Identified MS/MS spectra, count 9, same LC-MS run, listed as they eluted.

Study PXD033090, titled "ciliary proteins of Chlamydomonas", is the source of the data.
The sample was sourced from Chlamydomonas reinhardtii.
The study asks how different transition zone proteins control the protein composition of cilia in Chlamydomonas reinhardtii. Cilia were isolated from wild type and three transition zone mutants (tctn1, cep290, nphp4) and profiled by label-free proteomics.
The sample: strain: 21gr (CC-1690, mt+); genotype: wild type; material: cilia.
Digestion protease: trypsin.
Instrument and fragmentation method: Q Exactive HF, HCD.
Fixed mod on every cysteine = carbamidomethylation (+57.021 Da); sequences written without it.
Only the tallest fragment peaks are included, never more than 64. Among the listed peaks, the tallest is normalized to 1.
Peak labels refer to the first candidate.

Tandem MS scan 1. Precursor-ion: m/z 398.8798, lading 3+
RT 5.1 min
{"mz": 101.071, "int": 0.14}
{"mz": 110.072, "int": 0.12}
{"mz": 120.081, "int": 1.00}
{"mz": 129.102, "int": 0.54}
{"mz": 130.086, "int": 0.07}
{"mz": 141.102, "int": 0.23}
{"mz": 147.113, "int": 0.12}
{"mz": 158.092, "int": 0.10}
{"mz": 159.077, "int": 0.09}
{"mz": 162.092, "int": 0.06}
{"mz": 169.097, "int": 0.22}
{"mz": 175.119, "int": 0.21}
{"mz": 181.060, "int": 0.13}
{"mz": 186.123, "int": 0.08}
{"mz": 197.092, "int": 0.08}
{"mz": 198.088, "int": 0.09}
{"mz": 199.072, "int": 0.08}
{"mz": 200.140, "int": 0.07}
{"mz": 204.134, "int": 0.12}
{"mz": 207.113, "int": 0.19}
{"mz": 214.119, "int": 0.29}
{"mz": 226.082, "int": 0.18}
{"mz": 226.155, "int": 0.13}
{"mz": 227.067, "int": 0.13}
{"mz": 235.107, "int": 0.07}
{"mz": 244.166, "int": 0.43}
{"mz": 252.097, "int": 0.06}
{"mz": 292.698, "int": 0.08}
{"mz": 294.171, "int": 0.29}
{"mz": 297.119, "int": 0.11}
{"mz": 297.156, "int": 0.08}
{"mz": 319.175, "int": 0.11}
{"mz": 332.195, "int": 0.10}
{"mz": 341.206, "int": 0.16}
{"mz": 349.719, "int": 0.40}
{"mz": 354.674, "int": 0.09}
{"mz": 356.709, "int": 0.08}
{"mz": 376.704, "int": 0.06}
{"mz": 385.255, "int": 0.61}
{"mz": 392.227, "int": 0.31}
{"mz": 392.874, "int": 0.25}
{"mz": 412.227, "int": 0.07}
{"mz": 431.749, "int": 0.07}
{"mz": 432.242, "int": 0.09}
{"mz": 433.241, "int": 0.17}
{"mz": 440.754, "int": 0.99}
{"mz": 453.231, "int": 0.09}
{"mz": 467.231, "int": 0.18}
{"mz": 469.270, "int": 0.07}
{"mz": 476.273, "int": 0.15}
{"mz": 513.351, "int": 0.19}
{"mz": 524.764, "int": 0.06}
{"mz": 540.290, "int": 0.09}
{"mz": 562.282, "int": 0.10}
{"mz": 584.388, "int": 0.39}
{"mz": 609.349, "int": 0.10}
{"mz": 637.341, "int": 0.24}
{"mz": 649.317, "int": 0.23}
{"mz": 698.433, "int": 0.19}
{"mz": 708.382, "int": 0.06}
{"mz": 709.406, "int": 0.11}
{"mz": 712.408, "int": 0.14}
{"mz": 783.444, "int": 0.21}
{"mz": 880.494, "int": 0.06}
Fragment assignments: 147.113 [y1]; 244.166 [y2]; 469.270 [y4]; 712.408 [y6]; 356.709 [y6^2]; 783.444 [y7]; 392.227 [y7^2]; 880.494 [y8]; 440.754 [y8^2]; 294.171 [y8^3]; 476.273 [y9^2]; 524.764 [b10^2]; 129.102 [y1-H2O]; 130.086 [y1-NH3]; 226.155 [y2-H2O]; 431.749 [y8-H2O^2]; 432.242 [y8-NH3^2]; 226.082 [b2-H2O]; 227.067 [b2-NH3]; 297.119 [b3-H2O]; 354.674 [b7-H2O^2]; 467.231 [b9-H2O^2]; 101.071 [a1]; 392.874 [precursor-H2O^3]; 412.227 [PASR internal]; 637.341 [PASRPQ internal]
Proposed peptides:
  QDAPASRPQPK	0.99
Calculated monoisotopic mass: 1193.6153 Da; Share of listed intensity explained: 44%; Precursor neutral mass: 1193.618 Da

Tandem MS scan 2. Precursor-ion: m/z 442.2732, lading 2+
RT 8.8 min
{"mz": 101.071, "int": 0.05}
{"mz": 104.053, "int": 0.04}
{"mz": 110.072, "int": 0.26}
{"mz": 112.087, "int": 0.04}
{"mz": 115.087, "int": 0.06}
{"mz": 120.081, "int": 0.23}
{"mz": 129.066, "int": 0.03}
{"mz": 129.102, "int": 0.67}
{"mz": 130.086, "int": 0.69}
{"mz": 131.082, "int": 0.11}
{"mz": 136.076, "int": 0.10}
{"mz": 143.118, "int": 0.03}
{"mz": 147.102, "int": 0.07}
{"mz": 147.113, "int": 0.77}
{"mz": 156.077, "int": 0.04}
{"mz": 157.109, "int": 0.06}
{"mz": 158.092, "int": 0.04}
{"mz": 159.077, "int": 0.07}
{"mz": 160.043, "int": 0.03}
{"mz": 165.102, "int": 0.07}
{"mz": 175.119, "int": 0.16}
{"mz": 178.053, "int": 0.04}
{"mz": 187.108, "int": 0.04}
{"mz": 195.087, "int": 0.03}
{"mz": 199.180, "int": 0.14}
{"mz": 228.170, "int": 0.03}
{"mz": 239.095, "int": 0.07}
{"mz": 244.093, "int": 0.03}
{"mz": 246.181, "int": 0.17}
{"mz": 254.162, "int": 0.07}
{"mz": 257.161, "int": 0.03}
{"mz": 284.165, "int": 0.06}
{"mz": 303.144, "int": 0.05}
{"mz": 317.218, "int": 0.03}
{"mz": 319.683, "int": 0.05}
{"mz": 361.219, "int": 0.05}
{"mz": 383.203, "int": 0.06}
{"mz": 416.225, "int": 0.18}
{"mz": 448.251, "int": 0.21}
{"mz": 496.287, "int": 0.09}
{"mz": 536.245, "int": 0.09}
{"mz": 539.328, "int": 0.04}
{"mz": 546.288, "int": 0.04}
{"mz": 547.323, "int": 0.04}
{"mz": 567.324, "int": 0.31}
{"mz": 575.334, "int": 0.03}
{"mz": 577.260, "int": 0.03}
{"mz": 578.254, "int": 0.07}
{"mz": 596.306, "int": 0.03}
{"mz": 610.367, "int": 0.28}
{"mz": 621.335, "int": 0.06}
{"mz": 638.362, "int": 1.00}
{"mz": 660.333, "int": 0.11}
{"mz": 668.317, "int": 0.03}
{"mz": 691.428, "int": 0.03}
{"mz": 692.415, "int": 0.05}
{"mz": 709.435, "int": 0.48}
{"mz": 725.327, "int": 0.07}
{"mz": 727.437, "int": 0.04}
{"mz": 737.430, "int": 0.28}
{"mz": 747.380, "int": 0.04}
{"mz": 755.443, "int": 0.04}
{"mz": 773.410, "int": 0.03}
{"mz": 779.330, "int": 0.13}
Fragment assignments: 147.113 [y1]; 246.181 [y2]; 317.218 [y3]; 727.437 [y7]; 254.162 [b2]; 383.203 [b3]; 496.287 [b4]; 567.324 [b5]; 284.165 [b5^2]; 638.362 [b6]; 319.683 [b6^2]; 737.430 [b7]; 129.102 [y1-H2O]; 130.086 [y1-NH3]; 228.170 [y2-H2O]; 621.335 [b6-NH3]; 539.328 [a5]; 610.367 [a6]; 709.435 [a7]; 112.087 [imm(R-NH3)]
Proposed peptides:
  RPELAAVK	0.99
Calculated monoisotopic mass: 882.5287 Da; Share of listed intensity explained: 62%; Precursor neutral mass: 882.532 Da

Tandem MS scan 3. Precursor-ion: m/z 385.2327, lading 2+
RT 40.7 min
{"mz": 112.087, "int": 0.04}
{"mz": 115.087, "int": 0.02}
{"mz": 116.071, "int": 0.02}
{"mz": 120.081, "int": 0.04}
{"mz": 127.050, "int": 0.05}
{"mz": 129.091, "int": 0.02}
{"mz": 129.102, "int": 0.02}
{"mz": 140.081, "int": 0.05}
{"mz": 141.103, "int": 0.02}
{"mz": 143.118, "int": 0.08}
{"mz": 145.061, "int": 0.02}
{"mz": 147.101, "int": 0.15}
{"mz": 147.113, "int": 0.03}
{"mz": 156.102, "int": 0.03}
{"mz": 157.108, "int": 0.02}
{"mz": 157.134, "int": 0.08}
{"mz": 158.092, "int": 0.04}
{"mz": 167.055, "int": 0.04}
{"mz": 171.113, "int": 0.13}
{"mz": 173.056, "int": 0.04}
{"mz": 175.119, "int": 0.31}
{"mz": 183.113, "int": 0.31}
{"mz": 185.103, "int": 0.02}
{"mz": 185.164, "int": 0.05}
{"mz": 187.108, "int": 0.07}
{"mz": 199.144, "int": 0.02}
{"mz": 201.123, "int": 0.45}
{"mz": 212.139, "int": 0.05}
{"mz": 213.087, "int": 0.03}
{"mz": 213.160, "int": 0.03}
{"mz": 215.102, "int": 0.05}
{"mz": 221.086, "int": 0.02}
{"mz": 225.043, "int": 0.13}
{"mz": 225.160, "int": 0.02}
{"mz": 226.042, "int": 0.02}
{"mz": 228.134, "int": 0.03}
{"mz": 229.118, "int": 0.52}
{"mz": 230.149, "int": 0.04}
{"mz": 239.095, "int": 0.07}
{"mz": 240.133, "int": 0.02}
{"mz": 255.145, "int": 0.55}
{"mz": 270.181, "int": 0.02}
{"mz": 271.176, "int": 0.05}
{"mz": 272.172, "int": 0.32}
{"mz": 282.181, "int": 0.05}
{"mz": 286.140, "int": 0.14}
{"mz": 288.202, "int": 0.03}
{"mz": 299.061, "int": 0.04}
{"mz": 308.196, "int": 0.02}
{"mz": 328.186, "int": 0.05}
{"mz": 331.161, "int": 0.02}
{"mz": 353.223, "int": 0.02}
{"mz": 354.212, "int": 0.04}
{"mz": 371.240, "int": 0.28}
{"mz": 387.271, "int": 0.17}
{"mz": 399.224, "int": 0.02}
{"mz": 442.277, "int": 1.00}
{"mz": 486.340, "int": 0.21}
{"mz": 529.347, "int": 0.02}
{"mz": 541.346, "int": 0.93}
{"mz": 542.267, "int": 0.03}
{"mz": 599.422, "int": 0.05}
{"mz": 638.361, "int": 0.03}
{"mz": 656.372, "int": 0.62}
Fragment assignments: 175.119 [y1]; 272.172 [y2]; 371.240 [y3]; 442.277 [y4]; 541.346 [y5]; 271.176 [y5^2]; 656.372 [y6]; 229.118 [b2]; 328.186 [b3]; 399.224 [b4]; 157.108 [y1-H2O]; 158.092 [y1-NH3]; 255.145 [y2-NH3]; 354.212 [y3-NH3]; 638.361 [y6-H2O]; 201.123 [a2]; 143.118 [VA-CO internal]; 171.113 [VA internal]; 187.108 [DV-CO internal]; 215.102 [DV internal]; 270.181 [VAV internal]; 286.140 [DVA internal]; 112.087 [imm(R-NH3)]
Proposed peptides:
  LDVAVPR	0.99
Calculated monoisotopic mass: 768.4494 Da; Share of listed intensity explained: 73%; Precursor neutral mass: 768.451 Da

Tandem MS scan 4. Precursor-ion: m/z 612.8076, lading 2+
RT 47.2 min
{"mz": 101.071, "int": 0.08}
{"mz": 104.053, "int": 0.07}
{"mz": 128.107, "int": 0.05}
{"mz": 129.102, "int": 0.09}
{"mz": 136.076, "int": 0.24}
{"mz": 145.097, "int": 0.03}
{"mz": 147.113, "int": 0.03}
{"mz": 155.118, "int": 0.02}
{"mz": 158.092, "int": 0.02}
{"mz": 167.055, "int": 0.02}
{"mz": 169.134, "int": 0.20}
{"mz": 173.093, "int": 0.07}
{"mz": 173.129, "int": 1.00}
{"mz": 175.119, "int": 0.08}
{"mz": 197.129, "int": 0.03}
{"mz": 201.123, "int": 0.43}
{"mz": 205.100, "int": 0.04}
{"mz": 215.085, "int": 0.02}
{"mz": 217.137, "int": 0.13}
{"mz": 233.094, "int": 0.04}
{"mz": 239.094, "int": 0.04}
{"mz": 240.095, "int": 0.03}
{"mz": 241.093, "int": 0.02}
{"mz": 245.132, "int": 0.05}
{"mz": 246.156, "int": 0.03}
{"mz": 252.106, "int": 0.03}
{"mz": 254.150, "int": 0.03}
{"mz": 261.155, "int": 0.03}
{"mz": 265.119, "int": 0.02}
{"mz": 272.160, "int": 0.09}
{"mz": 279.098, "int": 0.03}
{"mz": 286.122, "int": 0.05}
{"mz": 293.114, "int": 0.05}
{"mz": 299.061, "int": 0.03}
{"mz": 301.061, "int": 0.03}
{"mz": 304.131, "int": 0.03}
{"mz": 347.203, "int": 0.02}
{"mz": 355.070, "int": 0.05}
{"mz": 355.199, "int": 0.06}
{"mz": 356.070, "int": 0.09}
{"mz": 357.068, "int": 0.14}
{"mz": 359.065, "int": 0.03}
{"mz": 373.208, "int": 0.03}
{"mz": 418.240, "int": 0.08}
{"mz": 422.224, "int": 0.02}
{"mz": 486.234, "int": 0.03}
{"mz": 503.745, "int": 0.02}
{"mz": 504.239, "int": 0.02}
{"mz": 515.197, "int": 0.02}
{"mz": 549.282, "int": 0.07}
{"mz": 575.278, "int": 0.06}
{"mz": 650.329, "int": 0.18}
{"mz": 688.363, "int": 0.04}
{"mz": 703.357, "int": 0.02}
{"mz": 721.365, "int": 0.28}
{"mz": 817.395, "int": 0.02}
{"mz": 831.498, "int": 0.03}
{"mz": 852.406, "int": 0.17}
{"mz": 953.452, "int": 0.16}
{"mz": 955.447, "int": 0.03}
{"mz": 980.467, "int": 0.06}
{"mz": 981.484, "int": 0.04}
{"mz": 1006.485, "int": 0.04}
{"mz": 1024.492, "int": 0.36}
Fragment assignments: 175.119 [y1]; 246.156 [y2]; 347.203 [y3]; 418.240 [y4]; 549.282 [y5]; 650.329 [y6]; 721.365 [y7]; 852.406 [y8]; 953.452 [y9]; 1024.492 [y10]; 201.123 [b2]; 272.160 [b3]; 373.208 [b4]; 158.092 [y1-NH3]; 703.357 [y7-H2O]; 1006.485 [y10-H2O]; 503.745 [y10-H2O^2]; 254.150 [b3-H2O]; 355.199 [b4-H2O]; 486.234 [b5-H2O]; 173.129 [a2]; 145.097 [AT-CO internal]; 173.093 [AT internal]; 205.100 [TM-CO internal]; 215.085 [TM-H2O internal]; 233.094 [TM internal]; 286.122 [ATM-H2O internal]; 304.131 [ATM internal]; 104.053 [imm(M)]
Proposed peptides:
  TVATMATMATAR	0.99
Calculated monoisotopic mass: 1223.6002 Da; Share of listed intensity explained: 65%; Precursor neutral mass: 1223.601 Da

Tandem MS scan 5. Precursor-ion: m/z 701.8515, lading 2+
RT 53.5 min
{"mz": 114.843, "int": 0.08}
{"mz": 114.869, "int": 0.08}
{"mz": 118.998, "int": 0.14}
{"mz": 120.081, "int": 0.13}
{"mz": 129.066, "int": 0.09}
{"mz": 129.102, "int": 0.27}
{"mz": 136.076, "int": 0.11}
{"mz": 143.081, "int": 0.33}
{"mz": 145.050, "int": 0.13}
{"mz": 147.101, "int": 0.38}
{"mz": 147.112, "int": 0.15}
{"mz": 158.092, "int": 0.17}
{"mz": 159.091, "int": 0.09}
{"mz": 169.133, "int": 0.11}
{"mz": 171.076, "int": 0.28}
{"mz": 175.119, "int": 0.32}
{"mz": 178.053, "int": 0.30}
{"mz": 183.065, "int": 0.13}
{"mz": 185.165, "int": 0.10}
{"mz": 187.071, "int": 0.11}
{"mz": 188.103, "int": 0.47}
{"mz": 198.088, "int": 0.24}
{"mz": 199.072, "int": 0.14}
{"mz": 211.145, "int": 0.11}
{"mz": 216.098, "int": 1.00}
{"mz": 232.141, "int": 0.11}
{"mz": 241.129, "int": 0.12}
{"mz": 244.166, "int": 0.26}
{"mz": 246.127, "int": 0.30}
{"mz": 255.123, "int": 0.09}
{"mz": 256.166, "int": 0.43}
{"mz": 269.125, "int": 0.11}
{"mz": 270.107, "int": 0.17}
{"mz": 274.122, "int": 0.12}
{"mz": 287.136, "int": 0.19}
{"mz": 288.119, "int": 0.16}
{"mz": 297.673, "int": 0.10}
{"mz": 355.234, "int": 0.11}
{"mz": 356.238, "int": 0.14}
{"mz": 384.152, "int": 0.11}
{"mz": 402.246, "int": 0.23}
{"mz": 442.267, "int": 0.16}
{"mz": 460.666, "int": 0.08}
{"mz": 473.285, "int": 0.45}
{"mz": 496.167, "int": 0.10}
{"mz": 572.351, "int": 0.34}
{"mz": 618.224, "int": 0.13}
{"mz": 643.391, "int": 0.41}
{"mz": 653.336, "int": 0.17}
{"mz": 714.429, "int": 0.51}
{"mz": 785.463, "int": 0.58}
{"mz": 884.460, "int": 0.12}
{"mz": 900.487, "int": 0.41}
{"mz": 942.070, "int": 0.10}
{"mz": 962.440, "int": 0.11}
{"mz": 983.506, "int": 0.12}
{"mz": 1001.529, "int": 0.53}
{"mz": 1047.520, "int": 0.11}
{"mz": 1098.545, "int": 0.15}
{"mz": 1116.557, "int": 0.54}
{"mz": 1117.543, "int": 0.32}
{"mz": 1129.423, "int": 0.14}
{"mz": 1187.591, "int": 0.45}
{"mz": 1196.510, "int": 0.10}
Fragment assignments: 175.119 [y1]; 232.141 [y2]; 402.246 [y4]; 473.285 [y5]; 572.351 [y6]; 643.391 [y7]; 714.429 [y8]; 785.463 [y9]; 900.487 [y10]; 1001.529 [y11]; 1116.557 [y12]; 1187.591 [y13]; 216.098 [b2]; 287.136 [b3]; 618.224 [b6]; 158.092 [y1-NH3]; 1098.545 [y12-H2O]; 198.088 [b2-H2O]; 199.072 [b2-NH3]; 269.125 [b3-H2O]; 270.107 [b3-NH3]; 384.152 [b4-H2O]; 188.103 [a2]; 129.066 [AG internal]; 143.081 [AA internal]; 187.071 [AD internal]; 288.119 [TAD internal]
Proposed peptides:
  NTADTDAAAVAGLGR	0.99
Calculated monoisotopic mass: 1401.6848 Da; Share of listed intensity explained: 59%; Precursor neutral mass: 1401.688 Da

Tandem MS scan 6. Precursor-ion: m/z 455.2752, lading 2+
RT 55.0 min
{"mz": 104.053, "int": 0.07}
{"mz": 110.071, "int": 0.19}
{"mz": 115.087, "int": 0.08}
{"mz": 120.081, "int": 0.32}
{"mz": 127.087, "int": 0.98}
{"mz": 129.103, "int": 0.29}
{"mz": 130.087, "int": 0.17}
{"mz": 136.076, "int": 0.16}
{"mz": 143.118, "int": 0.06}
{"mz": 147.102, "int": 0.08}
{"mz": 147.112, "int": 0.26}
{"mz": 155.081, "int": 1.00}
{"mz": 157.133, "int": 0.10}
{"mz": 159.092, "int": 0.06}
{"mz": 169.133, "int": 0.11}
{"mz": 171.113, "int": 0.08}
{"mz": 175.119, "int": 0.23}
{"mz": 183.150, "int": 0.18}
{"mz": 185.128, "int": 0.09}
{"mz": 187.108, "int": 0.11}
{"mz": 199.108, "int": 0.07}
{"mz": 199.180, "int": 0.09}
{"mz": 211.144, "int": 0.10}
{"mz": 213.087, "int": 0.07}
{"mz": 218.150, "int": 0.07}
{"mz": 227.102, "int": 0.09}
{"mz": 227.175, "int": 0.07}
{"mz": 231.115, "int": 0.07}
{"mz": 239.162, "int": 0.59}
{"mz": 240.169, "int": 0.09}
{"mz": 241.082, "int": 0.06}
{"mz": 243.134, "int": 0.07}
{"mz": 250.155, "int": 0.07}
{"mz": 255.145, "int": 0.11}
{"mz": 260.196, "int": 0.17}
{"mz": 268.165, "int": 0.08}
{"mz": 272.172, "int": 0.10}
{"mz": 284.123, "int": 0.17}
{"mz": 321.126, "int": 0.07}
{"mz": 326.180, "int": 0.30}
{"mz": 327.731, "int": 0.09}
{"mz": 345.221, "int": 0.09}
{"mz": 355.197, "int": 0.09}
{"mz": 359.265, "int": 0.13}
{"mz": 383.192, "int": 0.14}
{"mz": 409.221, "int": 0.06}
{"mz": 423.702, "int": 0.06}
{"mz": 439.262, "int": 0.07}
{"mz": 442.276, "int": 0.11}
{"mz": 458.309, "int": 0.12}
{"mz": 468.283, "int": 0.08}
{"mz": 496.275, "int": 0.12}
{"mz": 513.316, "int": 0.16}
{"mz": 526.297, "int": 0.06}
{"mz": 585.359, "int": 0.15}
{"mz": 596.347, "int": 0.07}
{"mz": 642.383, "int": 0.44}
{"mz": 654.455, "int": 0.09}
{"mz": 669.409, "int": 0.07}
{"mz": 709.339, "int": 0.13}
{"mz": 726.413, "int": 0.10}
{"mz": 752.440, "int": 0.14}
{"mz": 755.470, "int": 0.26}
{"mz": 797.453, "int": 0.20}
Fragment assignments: 147.112 [y1]; 260.196 [y2]; 359.265 [y3]; 585.359 [y5]; 642.383 [y6]; 755.470 [y7]; 155.081 [b2]; 268.165 [b3]; 129.103 [y1-H2O]; 130.087 [y1-NH3]; 250.155 [b3-H2O]; 127.087 [a2]; 240.169 [a3]; 284.123 [GPE internal]; 383.192 [GPEV internal]
Proposed peptides:
  GPLGPEVLK	0.99
Calculated monoisotopic mass: 908.5331 Da; Share of listed intensity explained: 44%; Precursor neutral mass: 908.536 Da

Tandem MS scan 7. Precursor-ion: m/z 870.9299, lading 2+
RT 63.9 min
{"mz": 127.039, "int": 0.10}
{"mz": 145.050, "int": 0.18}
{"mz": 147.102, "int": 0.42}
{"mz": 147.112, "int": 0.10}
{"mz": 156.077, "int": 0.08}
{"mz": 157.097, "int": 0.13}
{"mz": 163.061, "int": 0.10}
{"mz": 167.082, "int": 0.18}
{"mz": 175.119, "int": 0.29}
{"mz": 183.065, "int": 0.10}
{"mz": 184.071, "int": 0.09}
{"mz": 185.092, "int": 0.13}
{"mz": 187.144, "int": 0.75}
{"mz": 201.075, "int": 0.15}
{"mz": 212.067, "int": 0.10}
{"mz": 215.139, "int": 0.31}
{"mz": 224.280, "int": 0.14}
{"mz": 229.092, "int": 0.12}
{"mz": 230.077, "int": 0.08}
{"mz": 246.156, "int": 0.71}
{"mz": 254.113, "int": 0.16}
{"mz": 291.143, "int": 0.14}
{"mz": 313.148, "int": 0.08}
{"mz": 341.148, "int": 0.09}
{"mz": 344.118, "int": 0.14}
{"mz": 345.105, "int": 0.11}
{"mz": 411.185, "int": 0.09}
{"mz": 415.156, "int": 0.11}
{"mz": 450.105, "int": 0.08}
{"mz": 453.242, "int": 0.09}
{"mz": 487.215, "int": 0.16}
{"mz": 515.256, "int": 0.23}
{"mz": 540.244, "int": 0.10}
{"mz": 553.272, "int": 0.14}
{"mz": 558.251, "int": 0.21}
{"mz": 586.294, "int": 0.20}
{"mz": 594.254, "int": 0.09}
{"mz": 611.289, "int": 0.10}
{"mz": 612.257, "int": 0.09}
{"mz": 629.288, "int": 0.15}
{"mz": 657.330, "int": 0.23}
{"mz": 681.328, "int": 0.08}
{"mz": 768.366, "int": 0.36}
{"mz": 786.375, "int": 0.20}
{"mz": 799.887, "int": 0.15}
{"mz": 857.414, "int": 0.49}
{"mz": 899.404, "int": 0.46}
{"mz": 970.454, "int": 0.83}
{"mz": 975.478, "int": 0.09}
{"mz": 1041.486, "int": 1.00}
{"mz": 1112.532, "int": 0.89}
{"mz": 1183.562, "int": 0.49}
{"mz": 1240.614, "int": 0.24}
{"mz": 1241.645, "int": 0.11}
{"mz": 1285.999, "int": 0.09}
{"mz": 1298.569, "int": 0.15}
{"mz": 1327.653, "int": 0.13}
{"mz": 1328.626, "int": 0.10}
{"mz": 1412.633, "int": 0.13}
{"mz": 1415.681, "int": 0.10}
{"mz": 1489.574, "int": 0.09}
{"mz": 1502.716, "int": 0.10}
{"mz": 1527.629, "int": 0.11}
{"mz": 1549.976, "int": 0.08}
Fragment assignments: 175.119 [y1]; 246.156 [y2]; 515.256 [y5]; 586.294 [y6]; 657.330 [y7]; 786.375 [y8]; 857.414 [y9]; 1240.614 [y14]; 1327.653 [y15]; 799.887 [y18^2]; 558.251 [b7]; 629.288 [b8]; 768.366 [y8-H2O]; 540.244 [b7-H2O]; 341.148 [AGPD internal]; 487.215 [PSSSGA internal]
Proposed peptides:
  AAPSSSGAAALAEAAGPDAR	0.99
Calculated monoisotopic mass: 1739.8438 Da; Share of listed intensity explained: 29%; Precursor neutral mass: 1739.845 Da

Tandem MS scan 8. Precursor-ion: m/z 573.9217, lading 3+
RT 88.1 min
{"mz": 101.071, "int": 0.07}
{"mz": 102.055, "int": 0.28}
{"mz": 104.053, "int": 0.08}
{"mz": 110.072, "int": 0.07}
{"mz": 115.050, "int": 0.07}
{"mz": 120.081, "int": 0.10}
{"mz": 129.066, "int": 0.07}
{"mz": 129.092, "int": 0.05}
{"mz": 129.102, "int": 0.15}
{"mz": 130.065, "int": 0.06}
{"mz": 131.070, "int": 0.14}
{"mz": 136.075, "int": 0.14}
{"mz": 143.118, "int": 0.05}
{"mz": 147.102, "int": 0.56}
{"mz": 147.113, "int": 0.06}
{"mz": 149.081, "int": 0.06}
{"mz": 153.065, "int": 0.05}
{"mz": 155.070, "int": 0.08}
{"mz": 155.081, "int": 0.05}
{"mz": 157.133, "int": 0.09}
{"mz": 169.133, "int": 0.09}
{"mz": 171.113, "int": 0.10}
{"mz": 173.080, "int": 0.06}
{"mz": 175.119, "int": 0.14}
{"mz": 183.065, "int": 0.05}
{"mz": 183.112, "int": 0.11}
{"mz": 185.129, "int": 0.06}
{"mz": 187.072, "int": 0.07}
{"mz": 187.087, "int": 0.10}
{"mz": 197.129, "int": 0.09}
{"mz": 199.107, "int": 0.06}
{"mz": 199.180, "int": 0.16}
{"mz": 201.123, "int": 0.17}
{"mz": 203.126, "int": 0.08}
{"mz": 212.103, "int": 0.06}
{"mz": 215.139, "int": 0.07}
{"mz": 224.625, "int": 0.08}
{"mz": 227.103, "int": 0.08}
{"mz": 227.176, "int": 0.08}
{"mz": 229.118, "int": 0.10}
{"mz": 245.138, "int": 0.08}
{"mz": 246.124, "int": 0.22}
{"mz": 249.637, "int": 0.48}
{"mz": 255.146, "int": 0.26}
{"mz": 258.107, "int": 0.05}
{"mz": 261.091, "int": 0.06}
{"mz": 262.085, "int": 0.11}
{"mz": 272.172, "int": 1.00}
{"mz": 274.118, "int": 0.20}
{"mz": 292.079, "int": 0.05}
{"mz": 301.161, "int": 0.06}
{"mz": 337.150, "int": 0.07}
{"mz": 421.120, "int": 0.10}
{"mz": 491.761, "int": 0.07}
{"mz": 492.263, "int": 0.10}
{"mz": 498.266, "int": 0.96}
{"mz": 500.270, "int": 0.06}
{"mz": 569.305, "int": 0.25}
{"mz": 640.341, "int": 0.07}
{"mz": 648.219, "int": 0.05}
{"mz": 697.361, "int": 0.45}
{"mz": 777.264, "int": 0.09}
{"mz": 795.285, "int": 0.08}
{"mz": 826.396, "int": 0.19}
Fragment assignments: 175.119 [y1]; 272.172 [y2]; 498.266 [y4]; 249.637 [y4^2]; 569.305 [y5]; 640.341 [y6]; 697.361 [y7]; 274.118 [b2]; 795.285 [b6]; 255.146 [y2-NH3]; 777.264 [b6-H2O]; 246.124 [a2]; 101.071 [GA-CO internal]; 129.066 [GA internal]; 187.072 [EG internal]; 199.107 [PE-CO internal]; 201.123 [EV-CO internal]; 227.103 [PE internal]; 229.118 [EV internal]; 258.107 [EGA internal]; 261.091 [ME internal]; 262.085 [TC internal]; 292.079 [CM internal]; 421.120 [CME internal]; 102.055 [imm(E)]; 104.053 [imm(M)]
Proposed peptides:
  SWTCMEVEGAAPEPR	0.99
Calculated monoisotopic mass: 1718.7392 Da; Share of listed intensity explained: 60%; Precursor neutral mass: 1718.743 Da

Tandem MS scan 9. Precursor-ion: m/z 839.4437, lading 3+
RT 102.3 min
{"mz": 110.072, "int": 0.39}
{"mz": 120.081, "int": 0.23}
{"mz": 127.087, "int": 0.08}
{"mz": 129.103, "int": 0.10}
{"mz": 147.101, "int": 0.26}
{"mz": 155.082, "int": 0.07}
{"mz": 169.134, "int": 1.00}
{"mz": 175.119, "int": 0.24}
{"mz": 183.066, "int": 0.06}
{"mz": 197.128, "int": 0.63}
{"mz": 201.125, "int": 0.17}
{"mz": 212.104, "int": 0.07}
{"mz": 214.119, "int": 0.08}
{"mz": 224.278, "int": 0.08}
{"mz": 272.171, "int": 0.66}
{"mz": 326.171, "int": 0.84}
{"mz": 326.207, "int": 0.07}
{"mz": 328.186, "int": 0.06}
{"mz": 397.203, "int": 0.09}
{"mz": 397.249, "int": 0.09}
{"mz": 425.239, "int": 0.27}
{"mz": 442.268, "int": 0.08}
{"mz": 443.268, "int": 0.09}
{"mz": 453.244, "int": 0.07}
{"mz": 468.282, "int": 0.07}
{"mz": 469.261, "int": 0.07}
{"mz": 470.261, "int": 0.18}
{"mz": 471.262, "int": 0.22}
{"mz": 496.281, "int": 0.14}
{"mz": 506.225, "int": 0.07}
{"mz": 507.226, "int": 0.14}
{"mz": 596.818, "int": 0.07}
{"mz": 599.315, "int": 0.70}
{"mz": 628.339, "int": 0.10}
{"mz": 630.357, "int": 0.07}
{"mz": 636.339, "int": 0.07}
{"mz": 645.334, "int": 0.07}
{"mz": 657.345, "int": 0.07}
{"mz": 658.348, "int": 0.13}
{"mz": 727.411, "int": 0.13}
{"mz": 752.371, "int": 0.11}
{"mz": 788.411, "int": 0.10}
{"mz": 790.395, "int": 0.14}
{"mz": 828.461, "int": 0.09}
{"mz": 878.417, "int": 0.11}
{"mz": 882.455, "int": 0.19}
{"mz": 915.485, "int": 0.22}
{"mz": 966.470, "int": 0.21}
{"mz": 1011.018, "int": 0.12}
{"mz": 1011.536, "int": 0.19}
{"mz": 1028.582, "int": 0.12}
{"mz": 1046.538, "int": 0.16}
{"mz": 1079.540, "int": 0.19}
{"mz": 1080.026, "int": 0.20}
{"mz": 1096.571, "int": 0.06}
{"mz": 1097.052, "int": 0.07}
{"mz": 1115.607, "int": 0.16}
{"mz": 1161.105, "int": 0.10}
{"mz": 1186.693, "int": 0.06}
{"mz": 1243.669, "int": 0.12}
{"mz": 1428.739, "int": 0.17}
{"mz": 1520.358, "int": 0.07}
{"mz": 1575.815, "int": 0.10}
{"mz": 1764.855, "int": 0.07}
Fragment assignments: 175.119 [y1]; 272.171 [y2]; 599.315 [y5]; 727.411 [y6]; 828.461 [y7]; 915.485 [y8]; 1028.582 [y9]; 1115.607 [y10]; 1243.669 [y11]; 1428.739 [y13]; 1575.815 [y14]; 788.411 [y14^2]; 882.455 [y16^2]; 1011.018 [y19^2]; 1046.538 [y20^2]; 197.128 [b2]; 326.171 [b3]; 425.239 [b4]; 496.281 [b5]; 636.339 [b7-H2O]; 169.134 [a2]; 468.282 [a5]; 201.125 [TV internal]; 328.186 [VEV internal]; 120.081 [imm(F)]
Proposed peptides:
  PVEVAGTVSTFGQQSLSTKPTEPR	0.99
Calculated monoisotopic mass: 2515.2918 Da; Share of listed intensity explained: 60%; Precursor neutral mass: 2515.309 Da